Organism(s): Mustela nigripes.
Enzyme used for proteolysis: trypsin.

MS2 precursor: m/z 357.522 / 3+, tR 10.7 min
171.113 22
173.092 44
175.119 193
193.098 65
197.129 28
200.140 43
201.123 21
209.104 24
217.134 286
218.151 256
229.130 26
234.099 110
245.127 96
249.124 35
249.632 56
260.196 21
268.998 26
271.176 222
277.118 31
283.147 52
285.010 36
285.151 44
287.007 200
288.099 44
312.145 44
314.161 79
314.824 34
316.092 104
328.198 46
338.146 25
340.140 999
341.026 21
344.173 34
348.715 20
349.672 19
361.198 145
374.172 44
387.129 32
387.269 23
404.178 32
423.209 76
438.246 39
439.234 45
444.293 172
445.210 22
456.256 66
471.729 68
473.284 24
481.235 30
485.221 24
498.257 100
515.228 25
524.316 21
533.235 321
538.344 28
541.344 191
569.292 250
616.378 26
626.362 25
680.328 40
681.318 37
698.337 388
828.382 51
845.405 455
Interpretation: KPFEAHWR
Confidence: 0.99
Runners-up: -
Modifications: none
Molecular formula: C51H71N15O11
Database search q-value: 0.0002
From protein: Succinate dehydrogenase [ubiquinone] flavoprotein subunit, mitochondrial (SDHA, A0A8U0SN98)
Location: 617-624
Measured neutral mass: 1069.544 Da
Order taken from the database: none
Explained peaks:
| m/z | ion |
|---|---|
| 175.12 | y1 |
| 249.63 | y3++ |
| 285.15 | y4++ |
| 314.82 | y7+++ |
| 338.15 | internal-EAH |
| 344.17 | y2-NH3 |
| 349.67 | y5++ |
| 361.20 | y2 |
| 374.17 | internal-PFE |
| 423.21 | y6++ |
| 445.21 | internal-PFEA |
| 471.73 | y7++ |
| 481.24 | y3-NH3 |
| 498.26 | y3 |
| 569.29 | y4 |
| 680.33 | y5-H2O |
| 698.34 | y5 |
| 828.38 | y6-NH3 |
| 845.41 | y6 |